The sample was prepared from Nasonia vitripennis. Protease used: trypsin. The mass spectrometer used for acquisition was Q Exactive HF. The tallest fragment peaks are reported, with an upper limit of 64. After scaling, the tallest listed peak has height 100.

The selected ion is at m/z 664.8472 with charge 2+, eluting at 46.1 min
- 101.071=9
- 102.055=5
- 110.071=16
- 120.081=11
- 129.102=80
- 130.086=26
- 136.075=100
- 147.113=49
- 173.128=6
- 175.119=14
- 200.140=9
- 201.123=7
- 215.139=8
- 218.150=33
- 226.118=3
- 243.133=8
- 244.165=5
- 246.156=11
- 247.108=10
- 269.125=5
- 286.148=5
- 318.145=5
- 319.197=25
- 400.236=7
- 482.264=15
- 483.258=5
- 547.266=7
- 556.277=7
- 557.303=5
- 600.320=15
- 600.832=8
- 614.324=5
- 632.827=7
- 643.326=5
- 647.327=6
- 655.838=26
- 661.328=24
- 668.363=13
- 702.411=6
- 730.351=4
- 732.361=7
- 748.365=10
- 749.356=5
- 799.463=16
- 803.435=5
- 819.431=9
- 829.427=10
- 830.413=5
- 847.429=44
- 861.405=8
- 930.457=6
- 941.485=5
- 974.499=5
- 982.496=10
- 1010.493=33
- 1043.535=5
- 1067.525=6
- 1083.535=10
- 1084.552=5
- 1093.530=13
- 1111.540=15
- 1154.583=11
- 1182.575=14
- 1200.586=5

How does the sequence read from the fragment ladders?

A precursor at m/z 664.8472 with charge 2+ means a neutral mass of 1327.680 Da.

y-ion series, C-terminus onward, starting at 19.018 (water plus a proton):
y1 147.113: +128.095 = K
y2 218.150: +71.037 = A
y3 319.197: +101.047 = T
y4 482.264: +163.067 = Y
y 668.363: +186.099 = a mass that would fit W, or S + V
y 930.457: +262.094 = a mass that would fit D + F, or M + M
y 1043.535: +113.078 = L/I
From the last y ion to the whole peptide (MH+): 285.15 = a mass that would fit E + R, or V + W

b series, read from the N-terminus, starting from a proton (1.007):
b2 286.148: +285.141 = a mass that would fit E + R, or V + W
b 661.328: +375.180 = a gap of unknown composition
b 748.365: +87.037 = S
b 847.429: +99.064 = V
b 1010.493: +163.064 = Y
b 1111.540: +101.047 = T
b 1182.575: +71.035 = A
Delta mass, final b ion to full peptide (MH+ minus water): 128.10 = K

Together the steps give {285.141}L{262.094}SVYTAK, with each open stretch written as its mass. Mass does not tell L from I, so L stands for either.

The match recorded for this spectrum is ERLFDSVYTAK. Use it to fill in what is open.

285.141: ER, 285.144 by calculation
262.094: FD, 262.095 by calculation
Total: 1327.677 Da calculated, 1327.680 Da from the precursor.

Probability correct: 99%
Peak labels: y(1) at 147.113, y(2) at 218.150, y(3) at 319.197, y(4) at 482.264, y(6) at 668.363, y(8) at 930.457, y(9) at 1043.535, y(10) 2+ at 600.320, b(2) at 286.148, b(5) at 661.328, b(6) at 748.365, b(7) at 847.429, b(8) at 1010.493, b(9) at 1111.540, b(9) 2+ at 556.277, b(10) at 1182.575, y(1)-H2O at 129.102, y(1)-NH3 at 130.086, y(2)-H2O at 200.140, y(2)-NH3 at 201.123, b(2)-NH3 at 269.125, b(5)-H2O at 643.326, b(6)-H2O at 730.351, b(7)-H2O at 829.427, b(7)-NH3 at 830.413, b(9)-H2O at 1093.530, b(9)-H2O 2+ at 547.266, a(1) at 102.055, a(7) at 819.431, a(8) at 982.496, a(10) at 1154.583, precursor-H2O 2+ at 655.838, imm(F) at 120.081, imm(Y) at 136.075